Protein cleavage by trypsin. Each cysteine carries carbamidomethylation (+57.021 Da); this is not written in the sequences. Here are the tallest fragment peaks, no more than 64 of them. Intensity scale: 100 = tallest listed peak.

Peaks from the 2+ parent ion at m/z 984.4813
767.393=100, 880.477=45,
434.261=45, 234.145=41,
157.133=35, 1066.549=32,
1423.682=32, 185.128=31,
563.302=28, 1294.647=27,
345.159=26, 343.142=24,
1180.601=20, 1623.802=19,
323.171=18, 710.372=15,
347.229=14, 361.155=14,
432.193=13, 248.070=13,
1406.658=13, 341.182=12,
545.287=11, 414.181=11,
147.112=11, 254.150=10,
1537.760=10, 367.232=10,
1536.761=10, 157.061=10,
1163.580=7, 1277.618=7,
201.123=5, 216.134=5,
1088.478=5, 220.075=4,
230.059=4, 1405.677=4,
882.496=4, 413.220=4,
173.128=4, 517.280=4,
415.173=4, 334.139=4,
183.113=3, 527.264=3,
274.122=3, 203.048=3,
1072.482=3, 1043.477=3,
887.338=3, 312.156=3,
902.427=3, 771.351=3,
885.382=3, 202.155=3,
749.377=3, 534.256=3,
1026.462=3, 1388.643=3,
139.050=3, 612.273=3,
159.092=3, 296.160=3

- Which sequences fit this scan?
  #1 ALCSLENNWLGFESLSK (secure)

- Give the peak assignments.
  - y1, 147.112
- a2, 157.133
- Imm-W, 159.092
- int SL-CO, 173.128
- int SL-H2O, 183.113
- b2, 185.128
- int SL, 201.123
- y2-H2O, 216.134
- int CS-CO, 220.075
- int CS-H2O, 230.059
- y2, 234.145
- int CS, 248.070
- int LC, 274.122
- int GFE, 334.139
- int LCS-H2O, 343.142
- b3, 345.159
- y3, 347.229
- int LCS, 361.155
- b4-H2O, 414.181
- int NNW, 415.173
- b4, 432.193
- y4, 434.261
- b5-H2O, 527.264
- y5, 563.302
- y6, 710.372
- y7-H2O, 749.377
- y7, 767.393
- y8, 880.477
- b8-NH3, 885.382
- y9, 1066.549
- b9, 1088.478
- y10-NH3, 1163.580
- y10, 1180.601
- y11-NH3, 1277.618
- y11, 1294.647
- b12-NH3, 1388.643
- y12-NH3, 1406.658
- y12, 1423.682
- y13, 1536.761
- y13 13C, 1537.760
- y14, 1623.802

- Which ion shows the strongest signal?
  The peak at m/z 767.393 comes from y7, that is, the last 7 residues (GFESLSK), charge 1+.

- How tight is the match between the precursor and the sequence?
  The expected m/z is 984.4802, making the error +1.1 ppm.

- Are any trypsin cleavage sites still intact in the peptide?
  Count: 0.

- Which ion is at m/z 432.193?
  m/z 432.193 is assigned as b4, that is, the first 4 residues (ALCS), charge 1+.